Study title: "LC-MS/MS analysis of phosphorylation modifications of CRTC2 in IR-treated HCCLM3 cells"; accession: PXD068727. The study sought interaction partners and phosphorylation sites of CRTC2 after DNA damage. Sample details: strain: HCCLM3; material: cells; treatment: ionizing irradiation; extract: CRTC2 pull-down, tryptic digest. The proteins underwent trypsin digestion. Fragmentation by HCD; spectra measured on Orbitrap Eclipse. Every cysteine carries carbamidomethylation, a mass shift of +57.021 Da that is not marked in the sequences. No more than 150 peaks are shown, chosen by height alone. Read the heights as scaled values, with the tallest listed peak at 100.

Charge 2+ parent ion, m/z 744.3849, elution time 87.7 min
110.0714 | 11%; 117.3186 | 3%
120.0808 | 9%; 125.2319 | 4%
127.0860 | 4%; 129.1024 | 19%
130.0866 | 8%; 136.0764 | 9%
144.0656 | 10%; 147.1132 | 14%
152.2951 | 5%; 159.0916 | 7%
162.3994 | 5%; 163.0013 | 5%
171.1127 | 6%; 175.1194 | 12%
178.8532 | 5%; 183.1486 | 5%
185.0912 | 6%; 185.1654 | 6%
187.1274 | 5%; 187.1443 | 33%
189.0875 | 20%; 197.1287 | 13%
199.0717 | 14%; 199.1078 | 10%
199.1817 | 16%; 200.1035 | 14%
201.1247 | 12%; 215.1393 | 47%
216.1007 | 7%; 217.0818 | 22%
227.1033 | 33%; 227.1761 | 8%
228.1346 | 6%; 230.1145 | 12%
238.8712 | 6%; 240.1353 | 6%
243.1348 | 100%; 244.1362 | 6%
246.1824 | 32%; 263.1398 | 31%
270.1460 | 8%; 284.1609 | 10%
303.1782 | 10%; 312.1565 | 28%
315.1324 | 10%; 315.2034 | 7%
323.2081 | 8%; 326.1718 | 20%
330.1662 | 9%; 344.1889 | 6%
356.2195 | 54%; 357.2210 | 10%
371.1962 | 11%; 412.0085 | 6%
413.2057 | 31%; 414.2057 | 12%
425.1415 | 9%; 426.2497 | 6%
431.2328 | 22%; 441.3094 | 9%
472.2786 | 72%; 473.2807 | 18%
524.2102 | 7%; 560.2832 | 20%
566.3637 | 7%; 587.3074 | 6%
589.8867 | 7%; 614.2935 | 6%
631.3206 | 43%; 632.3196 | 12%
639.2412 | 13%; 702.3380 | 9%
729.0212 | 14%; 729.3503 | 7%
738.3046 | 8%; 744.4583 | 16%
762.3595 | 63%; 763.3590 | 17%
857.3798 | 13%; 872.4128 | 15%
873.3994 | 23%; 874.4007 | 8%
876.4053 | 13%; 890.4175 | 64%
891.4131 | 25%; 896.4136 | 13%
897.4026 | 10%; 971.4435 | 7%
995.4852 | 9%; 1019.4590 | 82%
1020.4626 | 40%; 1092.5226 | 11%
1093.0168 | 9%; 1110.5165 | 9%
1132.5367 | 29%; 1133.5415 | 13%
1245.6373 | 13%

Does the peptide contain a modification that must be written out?
No reportable modification.

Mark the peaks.
175.12 y1 +R, 303.18 y2 +Q, 431.23 y3 +Q, 560.28 y4 +E, 631.32 y5 +A, 762.36 y6 +M, 890.42 y7 +Q, 1019.46 y8 +E, 1132.54 y9 +L, 1245.64 y10 +L, 243.13 b2 +LE, 356.22 b3 +L, 614.29 y5-NH3, 872.41 y7-H2O, 873.40 y7-NH3, 215.14 a2, 199.18 internal LL-CO, 227.18 internal LL, 371.20 internal LEQ, 244.14 b2 M+1, 357.22 b3 M+1, 632.32 y5 M+1, 763.36 y6 M+1, 874.40 y7-NH3 M+1, 891.41 y7 M+1, 1020.46 y8 M+1, 1133.54 y9 M+1

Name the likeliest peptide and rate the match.
LELLEQMAEQQR
Confidence: good, 90%
Not ruled out: none found

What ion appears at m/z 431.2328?
The ion y3 accounts for m/z 431.2328: the last 3 residues (QQR), charge 1+.